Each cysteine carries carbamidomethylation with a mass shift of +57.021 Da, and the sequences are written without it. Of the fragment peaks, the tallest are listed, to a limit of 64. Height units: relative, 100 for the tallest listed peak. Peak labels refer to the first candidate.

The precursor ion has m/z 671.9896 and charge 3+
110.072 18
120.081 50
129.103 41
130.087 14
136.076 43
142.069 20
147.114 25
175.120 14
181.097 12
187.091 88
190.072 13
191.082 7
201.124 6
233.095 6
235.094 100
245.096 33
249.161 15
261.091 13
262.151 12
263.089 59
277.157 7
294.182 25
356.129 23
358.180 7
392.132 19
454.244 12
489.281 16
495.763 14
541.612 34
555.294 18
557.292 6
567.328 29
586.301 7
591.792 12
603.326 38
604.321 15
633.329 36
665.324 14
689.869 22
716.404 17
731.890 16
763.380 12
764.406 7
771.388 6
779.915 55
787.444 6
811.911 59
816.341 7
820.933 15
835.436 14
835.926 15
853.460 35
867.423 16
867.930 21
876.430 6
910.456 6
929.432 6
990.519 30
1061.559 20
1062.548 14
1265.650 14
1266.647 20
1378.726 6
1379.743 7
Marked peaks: 147.114: y1 +K, 294.182: y2 +F, 555.294: y4 +NF, 853.460: y7 +GQI, 990.519: y8 +H, 495.763: y8++, 1061.559: y9 +A, 1265.650: y11 +GF, 633.329: y11++, 1378.726: y12 +I, 689.869: y12++, 763.380: y13++ +M[Oxidation], 811.911: y14++ +P, 541.612: y14+++, 876.430: y15++ +E, 263.089: b2 +MM, 392.132: b3 +E, 129.103: y1-H2O, 130.087: y1-NH3, 277.157: y2-NH3, 779.915: y14-CH4SO++, 867.423: y15-H2O++, 867.930: y15-NH3++, 235.094: a2, 233.095: internal ME-CO, 245.096: internal PM[Oxidation], 261.091: internal ME, 358.180: internal PM[Oxidation]I, 110.072: immonium H, 120.081: immonium F, 1266.647: y11 13C
Best match: MMEPM[Oxidation]IGFAHGQINFFK [0.99]
Monoisotopic mass: 2012.9311 Da
Error: +7.9 ppm
Protein: DCC-interacting protein 13-beta (APPL2, Q8NEU8)
Protein's organism: Homo sapiens

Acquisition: Biological source: Homo sapiens. Fragmentation | HCD.